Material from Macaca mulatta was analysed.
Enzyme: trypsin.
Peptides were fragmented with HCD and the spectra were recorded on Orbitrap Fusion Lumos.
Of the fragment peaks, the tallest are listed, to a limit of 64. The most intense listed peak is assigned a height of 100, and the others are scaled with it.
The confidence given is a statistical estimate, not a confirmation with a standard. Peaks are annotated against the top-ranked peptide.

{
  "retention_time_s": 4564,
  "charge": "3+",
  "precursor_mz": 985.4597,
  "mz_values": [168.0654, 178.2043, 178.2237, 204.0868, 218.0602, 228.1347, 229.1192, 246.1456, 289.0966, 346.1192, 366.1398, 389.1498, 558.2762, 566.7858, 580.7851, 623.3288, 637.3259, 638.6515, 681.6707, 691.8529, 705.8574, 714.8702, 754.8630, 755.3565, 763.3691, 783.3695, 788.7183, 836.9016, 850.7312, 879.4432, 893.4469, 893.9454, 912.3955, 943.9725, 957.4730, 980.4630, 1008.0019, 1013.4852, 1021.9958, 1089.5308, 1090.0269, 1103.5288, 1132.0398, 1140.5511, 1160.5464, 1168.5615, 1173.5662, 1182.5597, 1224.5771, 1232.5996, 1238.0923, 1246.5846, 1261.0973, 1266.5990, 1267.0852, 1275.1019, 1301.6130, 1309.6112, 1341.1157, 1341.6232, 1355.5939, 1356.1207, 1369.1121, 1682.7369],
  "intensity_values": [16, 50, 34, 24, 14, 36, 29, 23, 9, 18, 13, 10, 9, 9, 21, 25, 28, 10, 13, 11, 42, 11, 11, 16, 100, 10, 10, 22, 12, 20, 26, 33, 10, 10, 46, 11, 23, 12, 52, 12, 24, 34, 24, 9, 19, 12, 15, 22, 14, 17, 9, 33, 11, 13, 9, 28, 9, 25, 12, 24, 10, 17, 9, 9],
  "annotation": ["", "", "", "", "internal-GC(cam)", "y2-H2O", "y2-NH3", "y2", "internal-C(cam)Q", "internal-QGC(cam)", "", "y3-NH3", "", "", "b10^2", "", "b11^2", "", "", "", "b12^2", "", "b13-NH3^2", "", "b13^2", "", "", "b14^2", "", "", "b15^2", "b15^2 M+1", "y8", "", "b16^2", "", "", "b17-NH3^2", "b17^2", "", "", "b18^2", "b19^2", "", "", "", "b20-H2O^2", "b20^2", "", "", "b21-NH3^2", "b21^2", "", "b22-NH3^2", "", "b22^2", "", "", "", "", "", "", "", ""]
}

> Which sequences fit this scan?
STRQRAAC(cam)TQLHDFLQEYGTQGC(cam)QV
Estimated probability: 99%
Other possibilities: none found

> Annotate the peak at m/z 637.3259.
The signal at m/z 637.3259 is annotated b11^2: the first 11 residues (STRQRAACTQL), charge 2+.